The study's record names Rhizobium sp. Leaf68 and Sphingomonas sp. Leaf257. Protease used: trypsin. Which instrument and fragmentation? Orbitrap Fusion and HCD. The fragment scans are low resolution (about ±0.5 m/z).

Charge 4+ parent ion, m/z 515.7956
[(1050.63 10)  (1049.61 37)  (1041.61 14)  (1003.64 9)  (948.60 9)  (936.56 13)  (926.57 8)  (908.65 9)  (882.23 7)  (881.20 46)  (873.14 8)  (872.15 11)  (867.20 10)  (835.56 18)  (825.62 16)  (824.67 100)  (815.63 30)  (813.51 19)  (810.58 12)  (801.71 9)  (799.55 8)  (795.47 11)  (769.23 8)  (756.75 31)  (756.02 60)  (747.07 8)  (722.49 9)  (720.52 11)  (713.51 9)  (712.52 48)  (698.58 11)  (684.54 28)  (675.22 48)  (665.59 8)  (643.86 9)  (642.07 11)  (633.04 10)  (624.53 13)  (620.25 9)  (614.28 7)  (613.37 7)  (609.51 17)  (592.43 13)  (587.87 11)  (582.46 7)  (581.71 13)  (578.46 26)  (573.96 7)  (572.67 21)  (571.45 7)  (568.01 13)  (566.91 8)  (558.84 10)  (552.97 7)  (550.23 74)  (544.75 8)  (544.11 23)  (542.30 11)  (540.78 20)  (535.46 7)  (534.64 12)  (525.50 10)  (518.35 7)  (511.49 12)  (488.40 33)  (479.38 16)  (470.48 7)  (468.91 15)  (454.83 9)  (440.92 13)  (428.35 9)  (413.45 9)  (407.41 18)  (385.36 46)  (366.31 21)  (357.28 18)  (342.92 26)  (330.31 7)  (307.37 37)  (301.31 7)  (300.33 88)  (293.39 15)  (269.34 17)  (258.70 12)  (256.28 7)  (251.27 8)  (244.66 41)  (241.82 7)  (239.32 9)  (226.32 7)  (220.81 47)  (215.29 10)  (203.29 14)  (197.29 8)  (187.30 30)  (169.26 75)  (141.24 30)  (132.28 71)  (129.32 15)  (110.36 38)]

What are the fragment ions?
* 132.28 = y1
* 203.29 = y2
* 300.33 = y3
* 413.45 = y4
* 665.59 = y6
* 568.01 = y10 2+
* 624.53 = y11 2+
* 675.22 = y12 2+
* 256.28 = b2
* 385.36 = b3
* 258.70 = b4 2+
* 613.37 = b5
* 307.37 = b5 2+
* 712.52 = b6
* 813.51 = b7
* 407.41 = b7 2+
* 926.57 = b8
* 1041.61 = b9
* 642.07 = b11 2+
* 698.58 = b12 2+
* 756.02 = b13 2+
* 824.67 = b14 2+
* 550.23 = b14 3+
* 881.20 = b15 2+
* 239.32 = b2-NH3
* 908.65 = b8-H2O
* 747.07 = b13-H2O 2+
* 815.63 = b14-H2O 2+
* 684.54 = a6
* 511.49 = parent-H2O 4+
* 110.36 = immonium H
* 713.51 = b6 13C

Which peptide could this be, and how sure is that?
VREMPVTLDKLLDHLPAL - firm

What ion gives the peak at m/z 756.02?
The m/z 756.02 peak is b13 2+, meaning the first 13 residues (VREMPVTLDKLLD), charge 2+.

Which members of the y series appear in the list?
y1, y2, y3, y4, y6, y10, y11 and y12.

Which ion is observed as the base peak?
m/z 824.67 represents b14 2+, namely the first 14 residues (VREMPVTLDKLLDH), charge 2+.